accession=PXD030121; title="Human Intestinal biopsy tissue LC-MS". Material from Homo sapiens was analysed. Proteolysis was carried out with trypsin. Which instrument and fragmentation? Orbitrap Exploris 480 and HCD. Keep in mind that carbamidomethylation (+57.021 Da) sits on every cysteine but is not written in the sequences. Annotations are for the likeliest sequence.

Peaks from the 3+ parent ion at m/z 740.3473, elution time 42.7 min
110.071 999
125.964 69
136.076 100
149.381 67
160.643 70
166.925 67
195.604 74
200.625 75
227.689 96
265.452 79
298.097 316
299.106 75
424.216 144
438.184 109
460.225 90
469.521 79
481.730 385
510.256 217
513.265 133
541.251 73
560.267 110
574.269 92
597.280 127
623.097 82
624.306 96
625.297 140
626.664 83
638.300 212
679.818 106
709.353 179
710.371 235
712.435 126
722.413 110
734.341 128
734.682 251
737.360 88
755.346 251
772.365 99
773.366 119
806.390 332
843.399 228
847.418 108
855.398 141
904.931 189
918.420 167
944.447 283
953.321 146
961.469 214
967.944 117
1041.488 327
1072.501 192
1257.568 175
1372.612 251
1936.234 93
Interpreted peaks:
625.297	y5
772.365	y6
843.399	y7
944.447	y8
1072.501	y9
1257.568	y11
1372.612	y12
755.346	y13^2
904.931	y16^2
961.469	y17^2
1041.488	y18^2
298.097	b2
597.280	b5
710.371	b6
847.418	b7
424.216	b7^2
481.730	b8^2
574.269	b10^2
638.300	b11^2
855.398	b15^2
679.818	b12-H2O^2
734.341	p-H2O^3
734.682	p-NH3^3
460.225	internal CISV
110.071	imm. H
Suggested sequence: HCISVIHDGQQTAFDFTSR
Match confidence: firm
Mods: only the fixed ones
Chemical formula: C95H143N29O31S
Monoisotopic mass: 2218.0226 Da
Error: -1.1 ppm
Matched intensity: 64%
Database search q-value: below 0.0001
Protein match: LLGL scribble cell polarity complex component 2 (LLGL2, Q6P1M3)
Residues: 313-331
Organism: Homo sapiens
Neutral mass: 2218.020 Da
Residues the ladder does not order: S4-V5, G9-Q10, F16-R19